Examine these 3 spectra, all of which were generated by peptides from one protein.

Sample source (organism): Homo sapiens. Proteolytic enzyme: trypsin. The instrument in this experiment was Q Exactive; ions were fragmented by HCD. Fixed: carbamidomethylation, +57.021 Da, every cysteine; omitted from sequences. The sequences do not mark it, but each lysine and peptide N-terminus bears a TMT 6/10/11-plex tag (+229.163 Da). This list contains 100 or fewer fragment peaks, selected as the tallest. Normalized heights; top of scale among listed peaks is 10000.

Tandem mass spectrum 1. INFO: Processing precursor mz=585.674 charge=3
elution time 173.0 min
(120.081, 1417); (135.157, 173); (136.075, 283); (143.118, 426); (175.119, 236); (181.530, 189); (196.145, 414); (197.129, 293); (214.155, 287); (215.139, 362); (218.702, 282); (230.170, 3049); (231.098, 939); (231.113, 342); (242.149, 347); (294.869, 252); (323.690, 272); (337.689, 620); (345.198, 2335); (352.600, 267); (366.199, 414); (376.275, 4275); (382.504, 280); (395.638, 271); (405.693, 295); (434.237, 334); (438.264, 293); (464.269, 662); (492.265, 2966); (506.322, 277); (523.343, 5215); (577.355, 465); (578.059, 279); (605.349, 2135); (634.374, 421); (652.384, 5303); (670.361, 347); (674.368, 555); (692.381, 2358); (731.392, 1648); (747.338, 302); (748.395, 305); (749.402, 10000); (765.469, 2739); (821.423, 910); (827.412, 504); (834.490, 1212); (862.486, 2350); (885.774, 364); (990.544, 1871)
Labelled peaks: y1+ (376.275); y2+ (523.343); y3+ (652.384); y4+ (765.469); b1+ (345.198); b2+ (492.265); b3+ (605.349); b4+ (692.381); b5+ (749.402); b6+ (862.486); b7+ (990.544); y2-NH3+ (506.322); y3-H2O+ (634.374); y5-H2O++ (438.264); b4-H2O+ (674.368); b5-H2O+ (731.392); a2+ (464.269); a3+ (577.355); a6+ (834.490); int. IQ-CO (214.155); int. IQ (242.149); Imm-F (120.081); cleaved tag (230.170)
Peptide: DFLSGIQIEFK
Posterior probability: 0.99

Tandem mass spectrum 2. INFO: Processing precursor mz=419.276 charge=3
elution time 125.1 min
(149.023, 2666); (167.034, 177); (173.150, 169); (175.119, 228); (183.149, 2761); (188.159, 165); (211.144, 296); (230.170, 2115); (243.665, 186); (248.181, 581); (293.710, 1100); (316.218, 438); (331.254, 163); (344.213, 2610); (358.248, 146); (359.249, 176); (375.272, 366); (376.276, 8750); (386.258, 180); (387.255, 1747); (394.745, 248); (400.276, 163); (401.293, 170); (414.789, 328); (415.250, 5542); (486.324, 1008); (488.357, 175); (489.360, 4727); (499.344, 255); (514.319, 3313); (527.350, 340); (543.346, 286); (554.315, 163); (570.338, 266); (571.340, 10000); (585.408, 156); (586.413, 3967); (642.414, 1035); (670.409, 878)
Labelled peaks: y1+ (376.276); y2+ (489.360); y3+ (586.413); y3++ (293.710); b1+ (344.213); b2+ (415.250); b3+ (514.319); b4+ (571.340); b5+ (670.409); y1-NH3+ (359.249); b4-NH3+ (554.315); a1+ (316.218); a2+ (387.255); a3+ (486.324); a4+ (543.346); a5+ (642.414); int. PI-CO (183.149); int. PI (211.144); cleaved tag (230.170)
Peptide: NAVGVPIK
Posterior probability: 0.99

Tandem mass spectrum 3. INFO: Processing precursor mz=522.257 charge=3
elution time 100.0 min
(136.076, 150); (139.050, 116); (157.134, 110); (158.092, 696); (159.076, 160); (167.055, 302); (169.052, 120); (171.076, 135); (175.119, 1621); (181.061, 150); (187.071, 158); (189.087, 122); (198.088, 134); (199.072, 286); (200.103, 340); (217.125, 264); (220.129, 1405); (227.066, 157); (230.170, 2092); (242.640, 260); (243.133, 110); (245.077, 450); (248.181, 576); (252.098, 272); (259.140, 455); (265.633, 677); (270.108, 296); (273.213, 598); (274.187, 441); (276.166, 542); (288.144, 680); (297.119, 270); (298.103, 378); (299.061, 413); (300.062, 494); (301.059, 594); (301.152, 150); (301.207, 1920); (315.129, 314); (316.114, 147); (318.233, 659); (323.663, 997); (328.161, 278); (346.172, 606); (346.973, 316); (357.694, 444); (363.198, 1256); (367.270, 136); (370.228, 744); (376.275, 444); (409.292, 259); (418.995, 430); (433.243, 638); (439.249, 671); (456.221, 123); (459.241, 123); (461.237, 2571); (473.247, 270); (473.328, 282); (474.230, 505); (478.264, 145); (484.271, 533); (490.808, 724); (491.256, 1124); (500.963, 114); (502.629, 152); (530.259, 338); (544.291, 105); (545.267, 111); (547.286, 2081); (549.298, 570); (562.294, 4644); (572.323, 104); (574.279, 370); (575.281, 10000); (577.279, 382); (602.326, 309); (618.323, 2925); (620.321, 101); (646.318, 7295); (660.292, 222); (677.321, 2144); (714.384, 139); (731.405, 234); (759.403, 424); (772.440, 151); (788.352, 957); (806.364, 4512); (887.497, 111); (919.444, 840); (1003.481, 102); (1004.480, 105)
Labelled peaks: y1+ (175.119); y2+ (276.166); y3+ (363.198); y4+ (491.256); y5+ (562.294); y6+ (677.321); y7+ (806.364); y8+ (919.444); b1+ (301.207); b2+ (461.237); b3+ (575.281); b4+ (646.318); b5+ (759.403); b7+ (1003.481); y1-NH3+ (158.092); y2-NH3+ (259.140); y3-NH3+ (346.172); y4-H2O+ (473.247); y4-NH3+ (474.230); y5-NH3+ (545.267); y6-NH3+ (660.292); y7-H2O+ (788.352); a1+ (273.213); a2+ (433.243); a3+ (547.286); a4+ (618.323); a5+ (731.405); int. DA-CO (159.076); int. ST-H2O (171.076); int. DA (187.071); int. ST (189.087); int. AQ (200.103); int. ED-H2O (227.066); int. IE (243.133); int. ED (245.077); int. EDA-H2O (298.103); int. DAQ (315.129); int. EDA (316.114); cleaved tag (230.170); b7+ isotope (1004.480)
Peptide: ACNAIEDAQSTR
Posterior probability: 0.99

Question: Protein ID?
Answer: Intermembrane lipid transfer protein VPS13C (VPS13C, Q709C8).